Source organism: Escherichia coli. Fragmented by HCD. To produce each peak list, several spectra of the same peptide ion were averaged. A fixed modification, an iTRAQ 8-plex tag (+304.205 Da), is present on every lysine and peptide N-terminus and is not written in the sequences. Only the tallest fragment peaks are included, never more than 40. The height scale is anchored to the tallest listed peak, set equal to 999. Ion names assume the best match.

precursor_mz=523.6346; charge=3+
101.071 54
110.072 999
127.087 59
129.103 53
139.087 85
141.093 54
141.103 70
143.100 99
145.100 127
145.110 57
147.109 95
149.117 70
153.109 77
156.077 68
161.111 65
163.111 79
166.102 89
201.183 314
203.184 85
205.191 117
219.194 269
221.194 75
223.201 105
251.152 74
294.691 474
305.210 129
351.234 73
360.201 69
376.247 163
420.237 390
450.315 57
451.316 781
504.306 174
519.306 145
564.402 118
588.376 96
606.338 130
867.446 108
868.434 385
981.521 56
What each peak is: 110.07 is immonium H; 451.32 is y1; 294.69 is y2++; 420.24 is b1; 868.43 is b5; 519.31 is b2; 606.34 is b3; 305.21 is tag ion; 588.38 is y2; 251.15 is int LH; 351.23 is y3++; 981.52 is b6
Best match: DVSFDLHK - 99%
Molecular formula: C57[13C]14H113N17[15N]2O20; Calculated monoisotopic mass: 1567.8820 Da; Share of listed intensity explained: 57%; Backbone bonds with an ion: 6 of 7; Protein match: Galactose/methyl galactoside import ATP-binding protein MglA (mglA, P0AAG8); Species: Escherichia coli